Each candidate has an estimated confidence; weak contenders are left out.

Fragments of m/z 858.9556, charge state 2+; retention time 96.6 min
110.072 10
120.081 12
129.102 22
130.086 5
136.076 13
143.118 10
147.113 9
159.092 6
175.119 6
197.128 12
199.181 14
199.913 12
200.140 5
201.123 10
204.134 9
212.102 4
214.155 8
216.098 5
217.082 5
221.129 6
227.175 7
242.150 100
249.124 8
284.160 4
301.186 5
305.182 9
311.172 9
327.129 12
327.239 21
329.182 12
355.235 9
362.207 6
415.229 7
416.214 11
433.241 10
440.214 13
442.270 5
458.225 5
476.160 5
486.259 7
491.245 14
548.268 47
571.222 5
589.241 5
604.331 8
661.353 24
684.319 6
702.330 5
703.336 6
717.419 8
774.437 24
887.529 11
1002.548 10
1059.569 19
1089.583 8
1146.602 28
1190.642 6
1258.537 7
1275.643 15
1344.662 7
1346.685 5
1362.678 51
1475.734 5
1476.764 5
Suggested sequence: unidentified
Neutral mass: 1715.897 Da

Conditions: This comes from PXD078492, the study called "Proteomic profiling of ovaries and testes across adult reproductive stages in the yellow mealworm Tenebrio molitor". Biological source: Tenebrio molitor. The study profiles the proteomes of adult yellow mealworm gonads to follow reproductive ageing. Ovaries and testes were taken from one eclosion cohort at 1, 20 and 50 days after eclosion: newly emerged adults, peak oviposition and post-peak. Gonad proteins digested to peptides; EASY-nLC 1200 with C18 trap and 15 cm analytical column, 120-min gradient, Q Exactive HF, data-dependent acquisition. Conditions of this sample: material: ovary; time: 1 days post-eclosion. Digestion enzyme: trypsin. The mass spectrometer used was Q Exactive HF, with HCD as the fragmentation method.